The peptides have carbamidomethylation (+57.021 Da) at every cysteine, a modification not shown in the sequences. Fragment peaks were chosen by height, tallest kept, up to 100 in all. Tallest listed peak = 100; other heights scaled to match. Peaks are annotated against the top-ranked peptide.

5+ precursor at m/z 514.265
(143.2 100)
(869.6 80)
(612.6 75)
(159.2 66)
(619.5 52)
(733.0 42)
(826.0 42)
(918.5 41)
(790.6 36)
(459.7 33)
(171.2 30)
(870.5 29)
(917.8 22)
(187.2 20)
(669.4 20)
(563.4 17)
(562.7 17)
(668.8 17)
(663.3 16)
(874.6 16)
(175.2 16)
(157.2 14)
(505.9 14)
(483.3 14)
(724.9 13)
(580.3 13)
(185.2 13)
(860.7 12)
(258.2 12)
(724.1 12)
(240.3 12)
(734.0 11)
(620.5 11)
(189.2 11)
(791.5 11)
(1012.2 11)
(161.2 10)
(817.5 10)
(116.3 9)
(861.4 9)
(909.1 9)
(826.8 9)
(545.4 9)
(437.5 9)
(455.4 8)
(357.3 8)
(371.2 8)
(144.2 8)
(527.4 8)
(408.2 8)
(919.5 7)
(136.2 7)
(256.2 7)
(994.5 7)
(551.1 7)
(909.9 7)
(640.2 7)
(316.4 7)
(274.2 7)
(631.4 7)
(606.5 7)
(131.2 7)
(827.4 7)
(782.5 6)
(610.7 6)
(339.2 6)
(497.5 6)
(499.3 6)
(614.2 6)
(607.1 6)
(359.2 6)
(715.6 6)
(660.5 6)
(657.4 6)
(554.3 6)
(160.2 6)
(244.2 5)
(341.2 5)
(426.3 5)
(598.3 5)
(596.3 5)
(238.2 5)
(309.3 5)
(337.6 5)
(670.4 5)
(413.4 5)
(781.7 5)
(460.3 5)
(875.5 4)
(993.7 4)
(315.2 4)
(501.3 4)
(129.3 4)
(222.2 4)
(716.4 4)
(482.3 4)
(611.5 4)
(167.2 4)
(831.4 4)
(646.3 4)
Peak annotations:
y1: 175.2
y4: 631.4
y6++: 437.5
y7++: 505.9
y9++: 619.5
y11++: 733.0
y12++: 790.6
y13++: 826.0
y14++: 869.6
y14+++: 580.3
y15++: 918.5
y15+++: 612.6
y17++: 1012.2
b2: 171.2
b3: 258.2
b4: 357.3
b6: 545.4
y1-H2O: 157.2
y11-H2O++: 724.1
y14-H2O++: 860.7
b3-H2O: 240.3
b4-H2O: 339.2
b5-H2O: 426.3
a2: 143.2
imm(Y): 136.2
Peptide call: GISVSTSTPSADQVLNHLEHYRR (confidence 0.99)
Mods: none | Molecular formula: C109H175N35O37 | Calculated monoisotopic mass: 2566.2888 Da | Matched intensity: 48% | Bond coverage: 14 of 22 | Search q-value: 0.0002

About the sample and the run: The study covers Drosophila melanogaster and Homo sapiens. The study identifies INTS13 germline variants in families with an oral-facial-digital ciliopathy and tests how they affect Integrator complex assembly. These runs are affinity pull-downs from nuclear extracts of S2 cells expressing tagged wild-type INTS13, the two patient-derived INTS13 variants, or INTS15, compared with control pull-downs, to identify co-purifying Integrator subunits. Proteins were proteolysed with trypsin. The instrument in this experiment was Orbitrap Fusion. Fragment m/z values are accurate only to about 0.5.